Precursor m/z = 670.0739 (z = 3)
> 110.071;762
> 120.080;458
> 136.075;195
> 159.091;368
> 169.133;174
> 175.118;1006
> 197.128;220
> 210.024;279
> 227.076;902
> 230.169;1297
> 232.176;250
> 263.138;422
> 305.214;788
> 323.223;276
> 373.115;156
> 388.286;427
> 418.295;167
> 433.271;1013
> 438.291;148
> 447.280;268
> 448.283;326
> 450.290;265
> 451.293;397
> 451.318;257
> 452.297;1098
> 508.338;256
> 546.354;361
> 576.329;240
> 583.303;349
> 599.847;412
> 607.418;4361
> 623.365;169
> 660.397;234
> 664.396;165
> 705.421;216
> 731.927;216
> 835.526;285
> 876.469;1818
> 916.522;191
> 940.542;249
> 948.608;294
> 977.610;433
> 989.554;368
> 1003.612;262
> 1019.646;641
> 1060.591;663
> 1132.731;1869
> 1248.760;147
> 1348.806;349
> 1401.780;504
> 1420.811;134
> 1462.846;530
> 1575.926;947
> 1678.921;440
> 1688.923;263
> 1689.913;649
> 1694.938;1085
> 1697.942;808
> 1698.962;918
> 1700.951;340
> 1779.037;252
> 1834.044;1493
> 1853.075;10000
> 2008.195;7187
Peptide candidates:
- [TMTpro]-QIDTRAALVEK[TMTpro]R - 0.98
PTMs: a TMTpro tag on the N-terminus and a TMTpro tag on K11
Molecular formula: C75[13C]14H156N22[15N]4O25
Mass error: -4.3 ppm
Explained intensity: 37%
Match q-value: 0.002
Residues whose order the peaks leave open: D3-A6, V9-E10
Ion assignments:
* 175.118 = y1
* 305.214 = intact tag
* 433.271 = b1
* 546.354 = b2
* 607.418 = y2
* 664.396 = prec-17^3
* 731.927 = y10^2
* 835.526 = y4
* 948.608 = y5
* 989.554 = b6
* 1019.646 = y6
* 1060.591 = b7
* 1401.780 = b10
* 1462.846 = y10
* 1575.926 = y11
* 2008.195 = prec

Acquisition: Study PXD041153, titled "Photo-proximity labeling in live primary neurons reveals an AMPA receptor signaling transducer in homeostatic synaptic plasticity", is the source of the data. The sample was obtained from Rattus norvegicus. Photo-proximity labeling with antibody-conjugated flavin photocatalysts was used in live primary rat neurons to biotinylate and recover proteins near the GluA1 subunit of AMPA receptors. Enriched proteins were quantified by TMT multiplexed proteomics to find interactors, leading to a calcium sensor involved in homeostatic plasticity. Recorded for this sample: material: primary neurons. Proteins were proteolysed with trypsin. The data come from Orbitrap Exploris 480. Charge deconvolution was applied to those fragments whose charge was readable.